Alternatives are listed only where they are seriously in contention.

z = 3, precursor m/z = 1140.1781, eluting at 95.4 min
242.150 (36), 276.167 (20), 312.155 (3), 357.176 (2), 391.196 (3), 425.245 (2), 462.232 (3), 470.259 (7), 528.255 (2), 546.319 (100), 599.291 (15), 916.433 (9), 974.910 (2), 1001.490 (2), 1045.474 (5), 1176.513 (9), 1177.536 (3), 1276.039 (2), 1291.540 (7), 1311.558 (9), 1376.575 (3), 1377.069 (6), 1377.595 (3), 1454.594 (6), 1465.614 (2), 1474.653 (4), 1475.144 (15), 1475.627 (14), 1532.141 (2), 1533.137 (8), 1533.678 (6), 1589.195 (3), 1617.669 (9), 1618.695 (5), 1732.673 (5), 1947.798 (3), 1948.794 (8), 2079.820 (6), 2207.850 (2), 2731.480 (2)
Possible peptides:
1) LQIDPVMAETLQMSQ(+0.98)DYYDMESMVHADTR 60%
2) LQIDPVMAETLQMSQDYYDMESMVHADTR with an M+1 precursor 20%
3) LQIDPVMAETLQ(+0.98)MSQDYYDMESMVHADTR 10%
Protein match: Zinc finger CCCH domain-containing protein 14 (ZC3H14, Q6PJT7)
Location: 437-465
Measured neutral mass: 3417.512 Da
Interpreted peaks for the leading candidate:
m/z 242.150: b2
m/z 276.167: y2
m/z 312.155: internal DPV
m/z 357.176: internal QID
m/z 391.196: y3
m/z 462.232: y4
m/z 470.259: b4
m/z 599.291: y5
m/z 916.433: y8
m/z 1045.474: y9
m/z 1176.513: y10
m/z 1276.039: y21^2
m/z 1291.540: y11
m/z 1311.558: y22^2
m/z 1377.069: y23^2
m/z 1454.594: y12
m/z 1475.144: y25^2
m/z 1589.195: y27^2
m/z 1617.669: y13
m/z 1732.673: y14
m/z 1948.794: y16
m/z 2079.820: y17
m/z 2207.850: y18

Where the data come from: organism=Homo sapiens. Sample details: strain: U2OS; treatment: hydroxyurea; time: 24 h; extract: His10-SUMO-2 conjugate purification (denaturing). Peptides were produced with trypsin as the protease. Tandem mass spectra were obtained by HCD.